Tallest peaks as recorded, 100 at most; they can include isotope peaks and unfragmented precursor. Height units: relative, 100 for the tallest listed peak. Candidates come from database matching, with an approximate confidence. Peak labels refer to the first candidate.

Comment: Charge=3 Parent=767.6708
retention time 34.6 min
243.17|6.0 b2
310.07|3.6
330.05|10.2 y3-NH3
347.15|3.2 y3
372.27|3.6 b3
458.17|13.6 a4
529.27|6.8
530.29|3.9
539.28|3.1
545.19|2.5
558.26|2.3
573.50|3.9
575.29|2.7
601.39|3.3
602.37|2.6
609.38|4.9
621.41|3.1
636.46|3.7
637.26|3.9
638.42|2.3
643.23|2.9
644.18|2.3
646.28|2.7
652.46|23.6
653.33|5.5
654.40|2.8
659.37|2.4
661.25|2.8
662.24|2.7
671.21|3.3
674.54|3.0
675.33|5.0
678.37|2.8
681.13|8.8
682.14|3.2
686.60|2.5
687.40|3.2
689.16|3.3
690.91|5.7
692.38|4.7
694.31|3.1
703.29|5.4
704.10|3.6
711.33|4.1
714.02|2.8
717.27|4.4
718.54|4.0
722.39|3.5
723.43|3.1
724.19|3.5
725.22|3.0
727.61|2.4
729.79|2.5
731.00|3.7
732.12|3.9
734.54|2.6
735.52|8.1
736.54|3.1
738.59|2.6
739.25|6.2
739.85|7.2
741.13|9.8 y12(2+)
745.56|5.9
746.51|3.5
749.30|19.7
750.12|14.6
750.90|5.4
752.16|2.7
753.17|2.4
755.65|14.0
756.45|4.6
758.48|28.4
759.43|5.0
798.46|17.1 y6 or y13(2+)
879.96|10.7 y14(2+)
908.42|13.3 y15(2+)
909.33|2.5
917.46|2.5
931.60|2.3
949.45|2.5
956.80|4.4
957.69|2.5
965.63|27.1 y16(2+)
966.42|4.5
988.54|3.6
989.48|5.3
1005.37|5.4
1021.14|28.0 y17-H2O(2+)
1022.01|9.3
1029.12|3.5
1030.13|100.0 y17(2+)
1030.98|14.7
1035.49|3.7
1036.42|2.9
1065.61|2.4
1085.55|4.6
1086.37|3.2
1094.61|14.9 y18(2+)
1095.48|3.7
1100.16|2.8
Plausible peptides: {"IEENGYNTYASFNWQHN[+0.9840]GR": 0.95}
Mods: deamidation on N17 | Elemental formula: C101H137N29O34 | Precursor error: +1.0 ppm | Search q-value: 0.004 | Precursor neutral mass: 2299.991 Da | Order not fixed by the main ion series: Y6-N7, T8-H16, N17-R19

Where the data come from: Sample conditions: run type: standard; material: synthetic tryptic peptide pool. Setup: Orbitrap Fusion ETD, CID. MS2 resolution: low (0.5 m/z tolerance). Source: synthetic peptides.